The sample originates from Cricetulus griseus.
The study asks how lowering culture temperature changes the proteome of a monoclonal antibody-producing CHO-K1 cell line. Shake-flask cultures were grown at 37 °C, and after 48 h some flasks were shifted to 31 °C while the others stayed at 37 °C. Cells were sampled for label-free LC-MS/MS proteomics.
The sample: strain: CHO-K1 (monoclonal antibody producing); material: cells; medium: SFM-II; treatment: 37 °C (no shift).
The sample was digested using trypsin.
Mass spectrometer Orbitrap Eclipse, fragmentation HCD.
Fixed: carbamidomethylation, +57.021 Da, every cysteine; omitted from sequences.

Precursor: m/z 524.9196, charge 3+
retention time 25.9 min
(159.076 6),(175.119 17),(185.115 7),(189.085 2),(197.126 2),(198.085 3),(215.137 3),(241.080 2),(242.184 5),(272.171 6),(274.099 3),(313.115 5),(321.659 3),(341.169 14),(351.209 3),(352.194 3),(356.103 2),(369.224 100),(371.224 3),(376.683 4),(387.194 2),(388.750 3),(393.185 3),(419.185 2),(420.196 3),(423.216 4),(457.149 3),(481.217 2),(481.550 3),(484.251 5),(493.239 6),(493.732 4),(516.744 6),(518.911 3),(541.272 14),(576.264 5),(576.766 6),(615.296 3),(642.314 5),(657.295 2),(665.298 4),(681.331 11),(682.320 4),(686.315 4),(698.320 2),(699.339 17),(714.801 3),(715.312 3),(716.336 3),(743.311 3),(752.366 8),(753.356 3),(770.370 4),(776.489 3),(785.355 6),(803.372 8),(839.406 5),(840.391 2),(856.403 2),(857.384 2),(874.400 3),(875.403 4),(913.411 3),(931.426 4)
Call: LKEEDTSAGTGDPPR
Match probability: 0.99
Next best: none found
Mods: none
Theoretical neutral mass: 1571.7427 Da
Mass error: -3.7 ppm
Cleavages seen: 12 of 14
Protein: Ubiquitin carboxyl-terminal hydrolase (Usp5, A0A8C2QCW6)
Protein positions: 79-93
Protein's organism: Cricetulus griseus
Measured neutral mass: 1571.737 Da
Peak identities:
(159.076 6) = SA internal,(175.119 17) = y1,(185.115 7) = y3^2+,(189.085 2) = TS internal,(197.126 2) = unknown,(198.085 3) = unknown,(215.137 3) = unknown,(241.080 2) = unknown,(242.184 5) = b2,(272.171 6) = y2,(274.099 3) = TGD internal,(313.115 5) = unknown,(321.659 3) = y6^2+,(341.169 14) = y7-18^2+,(351.209 3) = y3-18,(352.194 3) = y3-17,(356.103 2) = unknown,(369.224 100) = y3,(371.224 3) = b3,(376.683 4) = y8-18^2+,(387.194 2) = unknown,(388.750 3) = unknown,(393.185 3) = b7-18^2+,(419.185 2) = unknown,(420.196 3) = y9-18^2+,(423.216 4) = unknown,(457.149 3) = unknown,(481.217 2) = unknown,(481.550 3) = unknown,(484.251 5) = y4,(493.239 6) = unknown,(493.732 4) = unknown,(516.744 6) = b10^2+,(518.911 3) = precursor-18^3+,(541.272 14) = y5,(576.264 5) = unknown,(576.766 6) = unknown,(615.296 3) = b5,(642.314 5) = y6,(657.295 2) = y13-18^2+,(665.298 4) = unknown,(681.331 11) = y7-18,(682.320 4) = y7-17,(686.315 4) = unknown,(698.320 2) = b6-18,(699.339 17) = y7,(714.801 3) = unknown,(715.312 3) = unknown,(716.336 3) = b6,(743.311 3) = unknown,(752.366 8) = y8-18,(753.356 3) = y8-17,(770.370 4) = y8,(776.489 3) = unknown,(785.355 6) = b7-18,(803.372 8) = b7,(839.406 5) = y9-18,(840.391 2) = y9-17,(856.403 2) = b8-18,(857.384 2) = b8-17,(874.400 3) = b8,(875.403 4) = unknown,(913.411 3) = b9-18,(931.426 4) = b9